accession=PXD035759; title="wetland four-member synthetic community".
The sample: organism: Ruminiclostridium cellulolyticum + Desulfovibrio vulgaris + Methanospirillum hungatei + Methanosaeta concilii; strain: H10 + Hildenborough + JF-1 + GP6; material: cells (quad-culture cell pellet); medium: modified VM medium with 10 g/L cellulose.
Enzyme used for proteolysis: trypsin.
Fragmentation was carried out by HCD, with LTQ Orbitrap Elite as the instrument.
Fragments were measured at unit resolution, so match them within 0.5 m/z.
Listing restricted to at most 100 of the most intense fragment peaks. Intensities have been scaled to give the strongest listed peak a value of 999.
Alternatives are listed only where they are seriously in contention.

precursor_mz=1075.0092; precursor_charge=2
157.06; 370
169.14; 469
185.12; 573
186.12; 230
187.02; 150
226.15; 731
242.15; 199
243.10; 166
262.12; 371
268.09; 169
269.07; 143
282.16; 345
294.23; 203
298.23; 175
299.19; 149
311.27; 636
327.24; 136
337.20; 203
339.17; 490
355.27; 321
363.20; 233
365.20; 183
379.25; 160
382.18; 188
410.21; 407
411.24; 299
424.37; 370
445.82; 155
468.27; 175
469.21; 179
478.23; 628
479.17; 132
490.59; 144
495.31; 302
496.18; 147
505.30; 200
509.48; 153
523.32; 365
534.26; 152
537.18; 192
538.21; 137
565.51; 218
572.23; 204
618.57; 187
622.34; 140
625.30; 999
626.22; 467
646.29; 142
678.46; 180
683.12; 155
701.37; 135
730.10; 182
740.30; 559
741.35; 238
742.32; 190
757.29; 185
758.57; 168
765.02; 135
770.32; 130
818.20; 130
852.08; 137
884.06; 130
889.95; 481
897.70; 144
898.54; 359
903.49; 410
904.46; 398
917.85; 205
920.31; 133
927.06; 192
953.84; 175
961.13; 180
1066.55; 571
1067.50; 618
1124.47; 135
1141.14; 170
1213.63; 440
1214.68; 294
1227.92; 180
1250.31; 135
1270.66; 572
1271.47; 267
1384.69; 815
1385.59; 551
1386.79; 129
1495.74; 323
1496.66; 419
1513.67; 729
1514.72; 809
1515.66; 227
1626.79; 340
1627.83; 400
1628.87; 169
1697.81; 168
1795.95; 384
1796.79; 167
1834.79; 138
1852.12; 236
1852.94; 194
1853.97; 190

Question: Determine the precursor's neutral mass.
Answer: Neutral mass: 2148.004 Da; formula: (m/z − 1.00728) × 2.

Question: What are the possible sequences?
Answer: LAIGPAIENGFYYDFDTDK (99%)

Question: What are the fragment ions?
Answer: y2 at 262.12 | y3 at 363.20 | y4 at 478.23 | y5 at 625.30 | y6 at 740.30 | y7 at 903.49 | y9 at 1213.63 | y10 at 1270.66 | y11 at 1384.69 | y12 at 1513.67 | y12^2 at 757.29 | y13 at 1626.79 | y14 at 1697.81 | b2 at 185.12 | b3 at 298.23 | b4 at 355.27 | b6 at 523.32 | y16-NH3 at 1834.79 | b4-H2O at 337.20 | b6-H2O at 505.30 | b7-H2O at 618.57 | a2 at 157.06 | a4 at 327.24 | a5 at 424.37 | y4 isotope at 479.17 | y5 isotope at 626.22 | y6 isotope at 741.35 | y9 isotope at 1214.68 | y10 isotope at 1271.47 | y11 isotope at 1385.59 | y12 isotope at 1514.72 | y13 isotope at 1627.83